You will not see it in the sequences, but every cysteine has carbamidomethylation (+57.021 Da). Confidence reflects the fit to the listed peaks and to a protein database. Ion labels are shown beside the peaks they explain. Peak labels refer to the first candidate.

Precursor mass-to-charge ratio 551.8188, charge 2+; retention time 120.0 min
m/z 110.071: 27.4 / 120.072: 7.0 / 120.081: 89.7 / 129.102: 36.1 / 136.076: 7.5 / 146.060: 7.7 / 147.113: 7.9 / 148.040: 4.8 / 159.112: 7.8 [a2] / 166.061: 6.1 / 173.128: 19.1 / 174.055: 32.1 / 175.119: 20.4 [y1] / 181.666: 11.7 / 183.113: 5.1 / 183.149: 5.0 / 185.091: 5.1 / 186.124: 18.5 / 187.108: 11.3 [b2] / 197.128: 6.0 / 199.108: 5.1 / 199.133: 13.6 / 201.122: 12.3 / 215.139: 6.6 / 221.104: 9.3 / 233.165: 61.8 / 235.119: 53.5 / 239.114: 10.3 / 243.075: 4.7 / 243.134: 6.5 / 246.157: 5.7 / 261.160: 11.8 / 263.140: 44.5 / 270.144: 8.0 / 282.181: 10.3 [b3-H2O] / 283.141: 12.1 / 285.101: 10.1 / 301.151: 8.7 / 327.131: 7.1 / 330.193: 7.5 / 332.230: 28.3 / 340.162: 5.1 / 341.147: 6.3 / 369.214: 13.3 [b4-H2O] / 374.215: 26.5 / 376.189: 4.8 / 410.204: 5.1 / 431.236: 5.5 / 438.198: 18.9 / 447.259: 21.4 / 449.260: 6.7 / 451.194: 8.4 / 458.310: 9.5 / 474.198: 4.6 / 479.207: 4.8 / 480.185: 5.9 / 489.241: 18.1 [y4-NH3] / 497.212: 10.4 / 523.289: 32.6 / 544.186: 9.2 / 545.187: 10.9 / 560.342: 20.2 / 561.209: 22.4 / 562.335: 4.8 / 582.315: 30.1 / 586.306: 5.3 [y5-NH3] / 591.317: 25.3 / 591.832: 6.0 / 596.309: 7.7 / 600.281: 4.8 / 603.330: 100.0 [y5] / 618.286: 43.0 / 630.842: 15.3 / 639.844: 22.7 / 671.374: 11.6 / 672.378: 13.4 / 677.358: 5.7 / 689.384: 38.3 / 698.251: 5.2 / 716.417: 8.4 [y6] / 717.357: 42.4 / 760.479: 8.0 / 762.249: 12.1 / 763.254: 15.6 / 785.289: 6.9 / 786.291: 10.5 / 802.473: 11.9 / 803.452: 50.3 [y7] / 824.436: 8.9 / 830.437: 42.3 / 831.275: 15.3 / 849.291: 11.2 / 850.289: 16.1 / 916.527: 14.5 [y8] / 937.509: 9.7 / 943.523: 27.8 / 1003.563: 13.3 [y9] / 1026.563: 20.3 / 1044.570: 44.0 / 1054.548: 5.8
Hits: {"VSLSIPSMLR": "very strong, 99%"}
Mods: none | Mass error: +1.3 ppm | Explained intensity: 16% | Backbone bonds with an ion: 6 of 9 | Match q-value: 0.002 | Protein match: Long-chain-fatty-acid--AMP ligase FadD23 (fadD23, P9WQ47) | Taxon: Mycobacterium tuberculosis | Measured neutral mass: 1101.623 Da | Stretches of unproven order: P6-L9
Probably co-isolated: FIDPHTILVEDQAR, charge 3, m/z 551.96; its peaks: y2 246.157, b2 261.160, y3 374.215, b3 376.189, y5 618.286, y6 717.357, b7 824.436, y7 830.437, y8 943.523, y9 1044.570

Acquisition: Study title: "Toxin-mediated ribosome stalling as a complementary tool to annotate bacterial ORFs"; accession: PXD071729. The sample analysed here came from Mycobacterium tuberculosis H37Rv. Protein digestion was performed with trypsin. The instrument used was Orbitrap Eclipse.